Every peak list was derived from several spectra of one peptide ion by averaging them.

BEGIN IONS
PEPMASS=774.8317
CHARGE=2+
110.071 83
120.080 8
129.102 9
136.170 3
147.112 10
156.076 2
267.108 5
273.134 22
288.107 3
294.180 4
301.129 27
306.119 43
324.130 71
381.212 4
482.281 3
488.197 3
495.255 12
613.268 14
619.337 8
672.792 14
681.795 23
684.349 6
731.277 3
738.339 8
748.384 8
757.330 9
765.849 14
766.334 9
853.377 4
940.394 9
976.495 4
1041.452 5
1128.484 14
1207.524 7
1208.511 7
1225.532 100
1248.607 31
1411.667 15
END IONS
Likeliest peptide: GEHPSTSDQDNSFK (99%)
PTMs: none
Formula: C63H93N19O27
Calculated monoisotopic mass: 1547.6488 Da
From protein: Outer membrane protein assembly factor BamA (bamA, P0A940)
Protein positions: 553-566
Fragment matches:
y1: 147.112
y2: 294.180
y3: 381.212
y4: 495.255
y6: 738.339
y7: 853.377
y8: 940.394
y9: 1041.452
y10: 1128.484
y11: 1225.532
y11(2+): 613.268
y12(2+): 681.795
b3: 324.130
y1-H2O: 129.102
y11-H2O: 1207.524
y11-NH3: 1208.511
y12-H2O(2+): 672.792
b3-H2O: 306.119
int EH: 267.108
int PSTSD: 488.197
imm. H: 110.071
imm. F: 120.080

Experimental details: The sample is from Escherichia coli. Fragmentation = HCD.